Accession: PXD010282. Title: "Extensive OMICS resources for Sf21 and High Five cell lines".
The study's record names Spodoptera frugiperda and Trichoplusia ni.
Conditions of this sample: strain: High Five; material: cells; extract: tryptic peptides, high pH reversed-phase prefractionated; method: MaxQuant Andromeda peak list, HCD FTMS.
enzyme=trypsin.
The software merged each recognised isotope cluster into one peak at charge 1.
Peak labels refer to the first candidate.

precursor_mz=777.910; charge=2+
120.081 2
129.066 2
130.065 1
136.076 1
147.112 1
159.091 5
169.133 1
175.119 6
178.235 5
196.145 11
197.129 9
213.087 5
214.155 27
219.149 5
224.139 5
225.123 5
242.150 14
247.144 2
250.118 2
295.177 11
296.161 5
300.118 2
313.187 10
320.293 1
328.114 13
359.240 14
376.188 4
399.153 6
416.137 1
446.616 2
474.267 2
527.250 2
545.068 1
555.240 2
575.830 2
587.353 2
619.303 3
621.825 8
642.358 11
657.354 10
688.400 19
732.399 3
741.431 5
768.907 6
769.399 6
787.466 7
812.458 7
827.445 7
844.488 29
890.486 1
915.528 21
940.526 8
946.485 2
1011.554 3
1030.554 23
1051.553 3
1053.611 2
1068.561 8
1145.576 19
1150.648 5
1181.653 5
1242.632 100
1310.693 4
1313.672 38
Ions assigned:
mz,ion
129.066,int(AG)
175.119,y1
213.087,int(PD)
214.155,a2
224.139,b2-18
225.123,b2-17
242.150,b2
295.177,b3-18
296.161,b3-17
313.187,b3
328.114,int(PDD)
359.240,y3
399.153,int(APDD)
474.267,y4
555.240,int(PDDAGV)
587.353,y5
621.825,y12^2
688.400,y6
768.907,parent-18^2
769.399,parent-17^2
787.466,y7
844.488,y8
915.528,y9
1030.554,y10
1145.576,y11
1242.632,y12
1313.672,y13
Peptide: QIAPDDAGVTLDALR
Assignment confidence: almost certain
Close rivals: n/a
Mods: none; Formula: C66H111N19O24; Monoisotopic mass: 1553.8049 Da; Matched intensity: 73%; Backbone bonds with an ion: 12 of 14; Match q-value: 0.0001; Protein match: Plastin-3 (LOC113498282, A0A7E5W093); Residues: 318-332; Species: Trichoplusia ni; Precursor neutral mass: 1553.805 Da